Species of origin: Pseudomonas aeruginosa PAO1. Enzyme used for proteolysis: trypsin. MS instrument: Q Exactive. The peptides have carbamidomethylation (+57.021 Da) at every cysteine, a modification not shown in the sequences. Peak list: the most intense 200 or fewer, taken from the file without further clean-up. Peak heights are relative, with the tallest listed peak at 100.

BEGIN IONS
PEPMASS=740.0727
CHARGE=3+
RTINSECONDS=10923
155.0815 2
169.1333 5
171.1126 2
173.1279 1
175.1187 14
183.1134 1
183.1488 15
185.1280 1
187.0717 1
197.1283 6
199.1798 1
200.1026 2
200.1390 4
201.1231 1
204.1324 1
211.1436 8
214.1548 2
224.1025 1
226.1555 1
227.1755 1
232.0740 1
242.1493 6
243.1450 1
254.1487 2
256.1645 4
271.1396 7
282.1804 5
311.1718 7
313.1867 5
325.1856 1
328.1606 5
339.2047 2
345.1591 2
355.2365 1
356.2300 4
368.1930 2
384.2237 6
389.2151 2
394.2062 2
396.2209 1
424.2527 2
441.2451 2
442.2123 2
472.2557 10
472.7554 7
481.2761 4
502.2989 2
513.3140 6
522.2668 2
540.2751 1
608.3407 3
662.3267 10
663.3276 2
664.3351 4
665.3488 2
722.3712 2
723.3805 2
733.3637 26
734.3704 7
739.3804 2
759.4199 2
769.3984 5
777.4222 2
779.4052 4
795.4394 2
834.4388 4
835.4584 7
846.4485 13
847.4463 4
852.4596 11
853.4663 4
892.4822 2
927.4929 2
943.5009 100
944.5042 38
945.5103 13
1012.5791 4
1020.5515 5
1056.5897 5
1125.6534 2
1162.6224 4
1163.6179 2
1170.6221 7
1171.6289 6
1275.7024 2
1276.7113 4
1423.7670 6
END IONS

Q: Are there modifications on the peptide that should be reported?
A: Nope.

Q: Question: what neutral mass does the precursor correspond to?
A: First m/z − 1.00728, then × 3: 2217.196 Da.

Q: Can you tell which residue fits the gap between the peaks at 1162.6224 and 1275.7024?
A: The peaks are 113.0800 apart, matching leucine or isoleucine (L/I) with residue mass 113.0841.

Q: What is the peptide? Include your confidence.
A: {"AAIGAGPGSLGPVNLPIACIVDR": "near certain, 99%"}

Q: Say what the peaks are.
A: internal GP = 155.0815; internal PV-28 = 169.1333; internal IG = 171.1126; internal SL-28 = 173.1279; y1 = 175.1187; internal SL-18 = 183.1134; internal LP-28 = 183.1488; internal AI = 185.1280; internal PV = 197.1283; internal SL = 201.1231; internal LP = 211.1436; internal AC = 232.0740; internal AIG = 242.1493; internal GPV = 254.1487; b3 = 256.1645; internal PIA = 282.1804; internal PVN = 311.1718; b4 = 313.1867; internal NLP = 325.1856; internal IAC = 345.1591; a5 = 356.2300; internal GPVN = 368.1930; b5 = 384.2237; y3 = 389.2151; internal PVNL = 424.2527; b6 = 441.2451; internal PIAC = 442.2123; y8^2 = 472.2557; y8^2 iso1 = 472.7554; y4 = 502.2989; y5 = 662.3267; y5 iso1 = 663.3276; b9-18 = 664.3351; y6 = 733.3637; y6 iso1 = 734.3704; b10-18 = 777.4222; b10 = 795.4394; b11-18 = 834.4388; y7 = 846.4485; y7 iso1 = 847.4463; b11 = 852.4596; b11 iso1 = 853.4663; y8 = 943.5009; y8 iso1 = 944.5042; y8 iso2 = 945.5103; y9 = 1056.5897; b14 = 1162.6224; b14 iso1 = 1163.6179; y10 = 1170.6221; y10 iso1 = 1171.6289; b15 = 1275.7024; y13 = 1423.7670